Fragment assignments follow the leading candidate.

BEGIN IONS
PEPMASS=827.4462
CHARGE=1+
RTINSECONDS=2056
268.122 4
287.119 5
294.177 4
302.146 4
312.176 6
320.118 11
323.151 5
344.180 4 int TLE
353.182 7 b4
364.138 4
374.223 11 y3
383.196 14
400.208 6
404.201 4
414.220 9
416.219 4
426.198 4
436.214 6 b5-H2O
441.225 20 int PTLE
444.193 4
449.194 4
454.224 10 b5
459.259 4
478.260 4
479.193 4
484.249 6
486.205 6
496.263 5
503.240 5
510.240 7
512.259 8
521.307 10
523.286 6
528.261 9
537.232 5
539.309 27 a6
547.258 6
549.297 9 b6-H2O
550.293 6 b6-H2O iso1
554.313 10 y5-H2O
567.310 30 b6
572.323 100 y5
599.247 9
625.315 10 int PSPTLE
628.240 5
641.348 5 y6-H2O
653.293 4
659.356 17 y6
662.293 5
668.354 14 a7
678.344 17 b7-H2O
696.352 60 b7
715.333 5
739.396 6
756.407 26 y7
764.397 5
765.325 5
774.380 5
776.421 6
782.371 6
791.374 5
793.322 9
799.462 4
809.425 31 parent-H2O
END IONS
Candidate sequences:
1) APSPTLEL - secure
Elemental formula: C37H62N8O13
Mass error: -5.7 ppm
Order not shown by the fragments: none

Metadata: Biological source: Homo sapiens. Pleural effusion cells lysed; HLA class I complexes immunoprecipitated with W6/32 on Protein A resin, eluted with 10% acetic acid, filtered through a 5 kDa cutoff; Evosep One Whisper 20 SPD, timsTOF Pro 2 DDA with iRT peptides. Sample details: material: pleural effusion cells; clinical group: epithelioid malignant pleural mesothelioma; extract: HLA class I peptides (W6/32 immunoprecipitation). Proteolytic digestion was not part of the sample preparation. Measurements were performed with Bruker Daltonics timsTOF series as the instrument.